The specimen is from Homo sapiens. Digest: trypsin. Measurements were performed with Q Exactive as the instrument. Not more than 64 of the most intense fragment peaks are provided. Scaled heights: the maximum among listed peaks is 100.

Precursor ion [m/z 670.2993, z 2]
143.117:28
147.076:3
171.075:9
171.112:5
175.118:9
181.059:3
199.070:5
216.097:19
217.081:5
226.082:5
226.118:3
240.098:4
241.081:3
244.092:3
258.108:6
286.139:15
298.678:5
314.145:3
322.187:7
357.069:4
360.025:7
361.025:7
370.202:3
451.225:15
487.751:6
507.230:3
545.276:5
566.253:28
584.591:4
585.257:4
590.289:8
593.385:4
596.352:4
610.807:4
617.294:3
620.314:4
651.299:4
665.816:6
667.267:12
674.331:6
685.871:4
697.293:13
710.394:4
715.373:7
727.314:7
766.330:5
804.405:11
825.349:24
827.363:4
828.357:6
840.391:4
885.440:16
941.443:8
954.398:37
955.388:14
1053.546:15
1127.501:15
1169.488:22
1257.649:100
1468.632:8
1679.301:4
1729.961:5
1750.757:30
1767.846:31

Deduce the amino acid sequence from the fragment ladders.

Precursor m/z = 670.2993, charge = 2+, neutral mass = 1338.584 Da.

y series, read from the C-terminus, beginning at water plus a proton (19.018):
y1 175.118: +156.100 = R
y2 322.187: +147.069 = F
y3 451.225: +129.038 = E
y4 566.253: +115.028 = perhaps D
y5 697.293: +131.040 = M
y6 825.349: +128.056 = Q
y7 954.398: +129.049 = E
y9 1169.488: +215.090 = a gap that may be N + T, or Q + S (this step gives no order)
Step from the final y ion to the whole peptide (MH+): 170.10 = a gap that may be A + V, or G + L/I (this step gives no order)

That gives <170.10><215.090>EQM<115.028>EFR; these steps do not settle the rest.

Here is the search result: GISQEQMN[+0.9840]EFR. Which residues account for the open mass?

GI accounts for the 170.10 gap (calc. 170.106).
SQ accounts for the 215.090 gap (calc. 215.091).
N[+0.9840] accounts for the 115.028 gap (calc. 115.027).
The peptide's calculated mass is 1338.587 Da.

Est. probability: 0.99
Marked peaks: 954.398 = y7; 566.253 = y4; 143.117 = a2; 825.349 = y6; 1169.488 = y9; 451.225 = y3; 697.293 = y5; 175.118 = y1; 322.187 = y2; 171.112 = b2; 585.257 = y9^2+